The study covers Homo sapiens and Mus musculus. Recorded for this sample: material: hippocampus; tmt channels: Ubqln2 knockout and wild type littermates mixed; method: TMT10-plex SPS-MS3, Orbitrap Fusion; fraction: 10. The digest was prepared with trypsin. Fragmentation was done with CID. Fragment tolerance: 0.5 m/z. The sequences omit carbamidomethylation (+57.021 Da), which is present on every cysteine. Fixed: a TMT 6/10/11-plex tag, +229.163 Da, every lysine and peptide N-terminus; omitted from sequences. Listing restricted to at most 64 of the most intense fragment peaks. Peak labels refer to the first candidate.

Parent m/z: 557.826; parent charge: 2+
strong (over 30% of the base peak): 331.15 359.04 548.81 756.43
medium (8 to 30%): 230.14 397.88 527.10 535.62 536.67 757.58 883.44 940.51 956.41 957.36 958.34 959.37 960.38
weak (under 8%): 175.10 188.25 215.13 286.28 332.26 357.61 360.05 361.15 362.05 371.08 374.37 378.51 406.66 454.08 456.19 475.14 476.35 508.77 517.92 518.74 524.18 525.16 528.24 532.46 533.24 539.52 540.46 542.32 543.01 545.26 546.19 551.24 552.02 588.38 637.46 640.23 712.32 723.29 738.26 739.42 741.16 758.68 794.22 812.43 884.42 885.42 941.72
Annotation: 175.10 [y1 +R], 475.14 [y5], 588.38 [y6 +L], 756.43 [y8 +PA], 359.04 [b1 +E], 527.10 [b3 +PA], 640.23 [b4 +L], 812.43 [b6 +TA], 883.44 [b7 +A], 940.51 [b8 +G], 215.13 [y2-NH3], 738.26 [y8-H2O], 723.29 [b5-H2O], 331.15 [a1], 548.81 [precursor-H2O^2], 360.05 [b1+i], 528.24 [b3+i], 757.58 [y8+i], 884.42 [b7+i]
Interpretation: EPALTAAGR
Assignment confidence: 0.99
Modifications: only the fixed ones
Molecular formula: C45[13C]4H84N13[15N]O15
Explained intensity: 56%
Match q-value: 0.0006
Protein match: Interferon regulatory factor 2-binding protein 2 (Irf2bp2, E9Q1P8)
Precursor neutral mass: 1113.637 Da
Order not shown by the fragments: P2-A3, T5-A6